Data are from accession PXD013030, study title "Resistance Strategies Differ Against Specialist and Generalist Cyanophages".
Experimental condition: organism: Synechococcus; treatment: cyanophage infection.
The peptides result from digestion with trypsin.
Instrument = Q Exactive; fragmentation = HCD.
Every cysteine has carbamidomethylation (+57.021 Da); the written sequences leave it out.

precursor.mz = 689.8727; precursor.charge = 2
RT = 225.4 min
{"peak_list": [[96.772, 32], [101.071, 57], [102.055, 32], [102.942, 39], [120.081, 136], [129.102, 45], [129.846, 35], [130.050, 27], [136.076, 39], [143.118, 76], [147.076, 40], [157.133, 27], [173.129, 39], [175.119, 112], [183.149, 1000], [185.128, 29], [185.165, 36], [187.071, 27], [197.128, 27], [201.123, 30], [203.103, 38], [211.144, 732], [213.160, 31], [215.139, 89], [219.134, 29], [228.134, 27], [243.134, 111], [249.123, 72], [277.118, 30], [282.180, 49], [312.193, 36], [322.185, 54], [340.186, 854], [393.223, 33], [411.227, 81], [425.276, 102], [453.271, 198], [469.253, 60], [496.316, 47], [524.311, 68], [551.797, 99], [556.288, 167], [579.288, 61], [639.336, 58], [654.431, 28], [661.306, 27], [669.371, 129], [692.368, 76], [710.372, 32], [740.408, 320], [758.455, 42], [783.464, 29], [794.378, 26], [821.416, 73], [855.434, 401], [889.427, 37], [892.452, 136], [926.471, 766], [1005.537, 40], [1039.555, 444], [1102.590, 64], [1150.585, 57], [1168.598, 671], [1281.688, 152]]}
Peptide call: PLEIADALSFFR (prob. 99%)
Mass error: +1.2 ppm
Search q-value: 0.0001
Peaks accounted for: Imm-E = 102.055, Imm-F = 120.081, internal-IA-CO = 157.133, internal-LS-CO = 173.129, y_1+ = 175.119, a_2+ = 183.149, internal-IA = 185.128, internal-AD = 187.071, internal-LS = 201.123, b_2+ = 211.144, internal-LE-CO = 215.139, internal-LE = 243.134, a_3+ = 312.193, y_2+ = 322.185, b_3+ = 340.186, a_4+ = 425.276, b_4+ = 453.271, y_3+ = 469.253, a_5+ = 496.316, b_5+ = 524.311, y_4+ = 556.288, b_6+ = 639.336, y_5+ = 669.371, b_7+ = 710.372, y_6+ = 740.408, y_7+ = 855.434, y_8+ = 926.471, y_9+ = 1039.555, y_10-H2O+ = 1150.585, y_10+ = 1168.598, y_11+ = 1281.688